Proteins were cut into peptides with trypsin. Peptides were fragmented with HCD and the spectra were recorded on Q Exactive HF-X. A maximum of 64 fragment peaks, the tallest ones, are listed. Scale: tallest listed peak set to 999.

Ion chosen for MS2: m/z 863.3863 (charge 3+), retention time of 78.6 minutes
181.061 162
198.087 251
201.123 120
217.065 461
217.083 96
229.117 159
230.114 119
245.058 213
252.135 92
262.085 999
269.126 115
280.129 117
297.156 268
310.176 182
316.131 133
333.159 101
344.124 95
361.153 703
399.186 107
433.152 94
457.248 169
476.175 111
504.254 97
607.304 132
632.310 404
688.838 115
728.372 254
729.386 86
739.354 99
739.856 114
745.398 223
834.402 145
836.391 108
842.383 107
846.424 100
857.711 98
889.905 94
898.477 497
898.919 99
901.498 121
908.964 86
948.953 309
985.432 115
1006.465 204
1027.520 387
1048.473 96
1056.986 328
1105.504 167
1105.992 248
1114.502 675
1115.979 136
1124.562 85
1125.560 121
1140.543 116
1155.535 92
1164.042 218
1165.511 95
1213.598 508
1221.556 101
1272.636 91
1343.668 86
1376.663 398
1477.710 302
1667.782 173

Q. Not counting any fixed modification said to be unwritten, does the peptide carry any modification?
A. Yes, report oxidation on M1 and oxidation to kynurenine on W9.

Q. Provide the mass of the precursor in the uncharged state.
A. 2587.137 Da, found by subtracting 1.00728 from the m/z and multiplying the difference by 3.

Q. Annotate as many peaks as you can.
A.
mz,ion
310.176,y2+ +YK
457.248,y3+ +F
728.372,y5+ +RD
898.477,y7+ +GI
1027.520,y8+ +E
1213.598,y9+ +W
607.304,y9++
1376.663,y10+ +Y
688.838,y10++
1477.710,y11+ +T
739.354,y11++
1667.782,y12+ +W(kyn)
834.402,y12++
948.953,y14++ +TQ
1006.465,y15++ +D
1056.986,y16++ +T
1114.502,y17++ +D
1164.042,y18++ +V
262.085,b2+ +M(ox)N
361.153,b3+ +V
889.905,y13-NH3++
1048.473,y16-NH3++
1105.504,y17-H2O++
1105.992,y17-NH3++
198.087,b2-CH4SO+
245.058,b2-NH3+
297.156,b3-CH4SO+
344.124,b3-NH3+
333.159,a3+
857.711,precursor-NH3+++
217.083,int. DT
230.114,int. TQ
316.131,int. WE
739.856,y11++ isotope

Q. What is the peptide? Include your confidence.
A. M(ox)NVDTDTQW(kyn)TYWEGIRDFYK
Conf.: strong, 90%
Alternative assignments: none

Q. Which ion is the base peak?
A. That peak, m/z 262.085, is b2+: the first 2 residues (MN), charge 1+.

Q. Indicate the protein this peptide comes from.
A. fructose-bisphosphate aldolase (Esi_0138_0072, D7FJY2), residues 243 to 262.